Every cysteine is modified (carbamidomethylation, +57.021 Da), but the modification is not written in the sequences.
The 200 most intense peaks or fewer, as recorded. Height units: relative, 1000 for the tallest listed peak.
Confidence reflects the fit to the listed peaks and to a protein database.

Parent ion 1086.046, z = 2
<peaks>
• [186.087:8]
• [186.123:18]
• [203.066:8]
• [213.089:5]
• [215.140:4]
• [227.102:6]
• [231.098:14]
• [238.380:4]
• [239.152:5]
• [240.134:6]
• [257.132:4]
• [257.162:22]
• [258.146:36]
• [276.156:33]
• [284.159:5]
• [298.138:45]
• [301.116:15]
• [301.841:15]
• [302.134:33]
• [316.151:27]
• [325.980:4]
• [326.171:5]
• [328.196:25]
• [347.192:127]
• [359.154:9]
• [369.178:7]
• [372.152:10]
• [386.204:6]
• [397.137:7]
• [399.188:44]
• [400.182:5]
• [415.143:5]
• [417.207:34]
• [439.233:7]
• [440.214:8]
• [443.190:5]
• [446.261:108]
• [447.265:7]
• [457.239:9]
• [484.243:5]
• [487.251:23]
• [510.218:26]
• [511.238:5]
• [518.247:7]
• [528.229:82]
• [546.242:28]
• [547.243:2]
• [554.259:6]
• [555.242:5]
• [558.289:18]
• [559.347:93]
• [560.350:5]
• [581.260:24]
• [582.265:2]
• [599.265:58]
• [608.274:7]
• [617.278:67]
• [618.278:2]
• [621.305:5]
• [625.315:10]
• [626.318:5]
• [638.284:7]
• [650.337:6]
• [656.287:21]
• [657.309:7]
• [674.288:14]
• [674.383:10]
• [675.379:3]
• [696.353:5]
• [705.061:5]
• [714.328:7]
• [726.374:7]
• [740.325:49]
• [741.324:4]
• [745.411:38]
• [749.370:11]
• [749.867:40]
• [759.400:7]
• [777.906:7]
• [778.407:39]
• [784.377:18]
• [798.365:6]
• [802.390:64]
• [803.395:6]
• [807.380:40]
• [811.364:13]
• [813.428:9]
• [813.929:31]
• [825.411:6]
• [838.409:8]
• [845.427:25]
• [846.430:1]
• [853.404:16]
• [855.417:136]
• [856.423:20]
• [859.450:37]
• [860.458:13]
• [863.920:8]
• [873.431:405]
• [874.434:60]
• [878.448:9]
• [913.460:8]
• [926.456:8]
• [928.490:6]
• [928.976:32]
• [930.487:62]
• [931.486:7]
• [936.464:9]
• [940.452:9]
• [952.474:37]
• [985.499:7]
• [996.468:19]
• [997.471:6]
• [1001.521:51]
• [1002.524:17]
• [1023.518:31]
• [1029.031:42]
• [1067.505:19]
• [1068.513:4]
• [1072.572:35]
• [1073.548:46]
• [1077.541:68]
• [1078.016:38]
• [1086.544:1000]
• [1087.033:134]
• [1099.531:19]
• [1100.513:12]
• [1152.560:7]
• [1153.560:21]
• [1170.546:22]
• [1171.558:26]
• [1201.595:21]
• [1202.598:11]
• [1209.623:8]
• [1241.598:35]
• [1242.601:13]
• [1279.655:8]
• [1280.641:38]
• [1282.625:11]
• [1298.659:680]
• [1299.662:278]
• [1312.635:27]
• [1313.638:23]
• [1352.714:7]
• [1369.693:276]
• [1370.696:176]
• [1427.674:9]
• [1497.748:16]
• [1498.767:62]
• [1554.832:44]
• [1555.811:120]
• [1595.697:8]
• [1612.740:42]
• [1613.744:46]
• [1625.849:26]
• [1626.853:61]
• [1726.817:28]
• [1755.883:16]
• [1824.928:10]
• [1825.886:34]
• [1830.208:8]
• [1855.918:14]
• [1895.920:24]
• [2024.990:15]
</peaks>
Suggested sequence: DSITEAGKAPEAAANADIVAEK
Confidence in the match: high
Modified residues: none; Matched intensity: 63%; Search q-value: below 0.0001; Species: Sordaria macrospora; Order not shown by the fragments: D1-S2, T4-E5
Fragment assignments:
186.087	internal AN
186.123	internal GK
203.066	b2+
213.089	internal TE-H2O
215.140	internal IT
227.102	internal PE
231.098	internal TE
257.162	internal AGK
258.146	y2-H2O+
276.156	y2+
298.138	b3-H2O+
301.116	internal NAD
302.134	internal TEA
316.151	b3+
328.196	internal AGKA
347.192	y3+
359.154	internal TEAG
369.178	internal APEA
372.152	internal ANAD
386.204	internal EAGK
399.188	b4-H2O+
440.214	internal PEAAA
446.261	y4+
447.265	y4+ isotope
518.247	a5+
528.229	b5-H2O+
546.242	b5+
547.243	b5+ isotope
554.259	internal PEAAAN
559.347	y5+
560.350	y5+ isotope
599.265	b6-H2O+
617.278	b6+
618.278	b6+ isotope
621.305	b13++
656.287	b7-H2O+
674.288	b7+
674.383	y6+
745.411	y7+
749.370	b16++
777.906	y16++
784.377	b8-H2O+
798.365	b17-NH3++
802.390	b8+
803.395	b8+ isotope
813.428	y17++
855.417	b9-H2O+
856.423	b9-H2O+ isotope
859.450	y8+
860.458	y8+ isotope
873.431	b9+
874.434	b9+ isotope
913.460	y9-NH3+
928.490	y19++
930.487	y9+
931.486	y9+ isotope
952.474	b10-H2O+
1001.521	y10+
1002.524	y10+ isotope
1072.572	y11+
1077.541	p-NH3++
1099.531	b11+
1152.560	b12-H2O+
1153.560	b12-NH3+
1170.546	b12+
1171.558	b12+ isotope
1201.595	y12+
1202.598	y12+ isotope
1241.598	b13+
1242.601	b13+ isotope
1280.641	y13-H2O+
1298.659	y13+
1299.662	y13+ isotope
1312.635	b14+
1313.638	b14+ isotope
1369.693	y14+
1370.696	y14+ isotope
1554.832	y16+
1595.697	b17-NH3+
1612.740	b17+
1613.744	b17+ isotope
1625.849	y17+
1824.928	b19+
1855.918	y19+
1895.920	b20+
2024.990	b21+

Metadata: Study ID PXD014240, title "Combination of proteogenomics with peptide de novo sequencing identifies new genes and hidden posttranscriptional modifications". Origin (species): Sordaria macrospora. Sample details: strain: R19027 (wild type); genotype: wild type; genome: PRJNA391581; material: mycelium; time: 7 days; medium: BMM liquid medium; method: trypsin digestion, pH 8. The protease here was trypsin.